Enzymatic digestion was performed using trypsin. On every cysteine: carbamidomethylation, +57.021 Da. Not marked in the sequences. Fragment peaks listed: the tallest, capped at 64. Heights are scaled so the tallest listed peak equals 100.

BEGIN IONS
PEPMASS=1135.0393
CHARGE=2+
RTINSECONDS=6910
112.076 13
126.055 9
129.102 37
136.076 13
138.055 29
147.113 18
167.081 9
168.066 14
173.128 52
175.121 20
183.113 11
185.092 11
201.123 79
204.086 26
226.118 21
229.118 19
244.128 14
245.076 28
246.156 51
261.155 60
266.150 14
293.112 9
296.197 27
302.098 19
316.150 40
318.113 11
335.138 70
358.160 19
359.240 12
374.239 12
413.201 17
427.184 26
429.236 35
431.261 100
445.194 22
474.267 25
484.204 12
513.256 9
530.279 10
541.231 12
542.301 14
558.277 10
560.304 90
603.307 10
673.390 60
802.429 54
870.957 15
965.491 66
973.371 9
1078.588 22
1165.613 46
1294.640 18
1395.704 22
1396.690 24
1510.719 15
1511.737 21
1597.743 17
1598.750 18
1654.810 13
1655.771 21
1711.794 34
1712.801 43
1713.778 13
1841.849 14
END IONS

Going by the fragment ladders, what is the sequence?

A neutral mass of 2268.064 Da follows from the precursor at m/z 1135.0393 with charge 2+.

y ions in order from the C-terminus, measured from water plus a proton (19.018):
y1 147.113: +128.095 = K
y2 261.155: +114.042 = N
y3 374.239: +113.084 = L/I
y4 431.261: +57.022 = G
y5 560.304: +129.043 = E
y6 673.390: +113.086 = L/I
y7 802.429: +129.039 = E
y8 965.491: +163.062 = Y
y9 1078.588: +113.097 = L/I
y10 1165.613: +87.025 = S
y11 1294.640: +129.027 = E
y12 1395.704: +101.064 = T
y13 1510.719: +115.015 = D
y14 1597.743: +87.024 = S
y(n) 1711.794: +114.051 = a gap consistent with N, or G + G
Difference between MH+ and the last y ion: 557.28 = a gap, not read here

For the b series, read from the N-terminus and start from a proton (1.007):
b2 201.123: +200.116 = tentatively L/I + S, or T + V, order unknown
b4 429.236: +228.113 = tentatively D + L/I, or E + V, or M + P, order unknown
b5 558.277: +129.041 = E

The steps fix (200.116 Da)(228.113 Da)E(114.051 Da)SDTESLYELEGLNK, where a mass stands for residues that they leave open. Read L as L or I.

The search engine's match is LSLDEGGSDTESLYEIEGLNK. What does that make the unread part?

200.116: LS, 200.116 by calculation
228.113: LD, 228.111 by calculation
114.051: GG, 114.043 by calculation
Peptide mass: 2268.065 Da (calculated).

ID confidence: very high, 99%
Peak annotations:
y4 431.26
y5 560.30
b2 201.12
y8 965.49
y2 261.16
y6 673.39
y7 802.43
a2 173.13
y10 1165.61
y16 iso1 1712.80
internal SLD 316.15
y1-18 129.10
b4 429.24
y16 1711.79
internal DE 245.08
b3-18 296.20
internal SLDE 445.19
y9 1078.59
y12 1395.70
internal LDE 358.16
internal DEG 302.10
internal LD 229.12
y14 iso1 1598.75
y11 1294.64
y1 147.11
y14 1597.74
y13 1510.72
y5-18 542.30
y2-17 244.13
y15 1654.81
imm(Y) 136.08
y3 374.24
b2-18 183.11
b5 558.28
a5 530.28
internal YE 293.11